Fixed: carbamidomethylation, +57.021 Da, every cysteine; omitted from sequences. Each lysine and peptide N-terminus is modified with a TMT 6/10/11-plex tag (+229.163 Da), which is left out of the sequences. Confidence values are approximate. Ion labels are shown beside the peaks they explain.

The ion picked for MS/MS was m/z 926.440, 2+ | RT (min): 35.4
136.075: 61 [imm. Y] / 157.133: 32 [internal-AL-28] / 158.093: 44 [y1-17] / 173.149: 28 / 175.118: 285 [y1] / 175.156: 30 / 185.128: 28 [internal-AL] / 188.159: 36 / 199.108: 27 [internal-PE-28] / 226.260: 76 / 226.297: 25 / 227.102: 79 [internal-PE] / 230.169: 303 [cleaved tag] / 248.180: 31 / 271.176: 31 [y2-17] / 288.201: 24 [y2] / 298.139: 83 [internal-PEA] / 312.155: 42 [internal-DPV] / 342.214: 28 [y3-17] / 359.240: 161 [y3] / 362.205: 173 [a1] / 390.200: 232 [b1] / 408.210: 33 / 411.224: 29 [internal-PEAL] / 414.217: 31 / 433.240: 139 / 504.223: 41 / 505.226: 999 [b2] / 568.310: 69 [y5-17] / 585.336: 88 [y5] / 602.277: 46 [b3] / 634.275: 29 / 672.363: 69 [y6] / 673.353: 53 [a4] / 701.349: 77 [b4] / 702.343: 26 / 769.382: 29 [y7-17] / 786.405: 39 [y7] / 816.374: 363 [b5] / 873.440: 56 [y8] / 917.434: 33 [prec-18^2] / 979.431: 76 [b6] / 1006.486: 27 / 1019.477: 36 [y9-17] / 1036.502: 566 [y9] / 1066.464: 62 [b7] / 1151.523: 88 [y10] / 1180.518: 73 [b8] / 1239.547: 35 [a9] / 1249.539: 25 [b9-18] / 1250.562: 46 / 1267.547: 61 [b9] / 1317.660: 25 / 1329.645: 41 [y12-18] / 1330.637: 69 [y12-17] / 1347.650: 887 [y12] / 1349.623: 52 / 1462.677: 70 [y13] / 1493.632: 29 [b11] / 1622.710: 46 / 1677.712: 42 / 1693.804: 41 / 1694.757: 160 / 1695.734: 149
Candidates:
1. CDPVDYSNSPEALR | 99%
Elemental formula: C75[13C]4H123N20[15N]O28S
Monoisotopic mass: 1850.8672 Da
Share of listed intensity explained: 84%
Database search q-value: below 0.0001
Taxon: Homo sapiens
Stretches of unproven order: P10-E11

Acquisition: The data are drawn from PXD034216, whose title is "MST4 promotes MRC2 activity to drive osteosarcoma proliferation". The sample comes from Homo sapiens. Sample conditions: strain: SaOS-2; material: osteosarcoma cells; tmt mix: MST4 overexpression and empty vector control, three replicates each. enzyme=trypsin. Fragmentation was carried out by HCD, with Orbitrap Fusion as the instrument.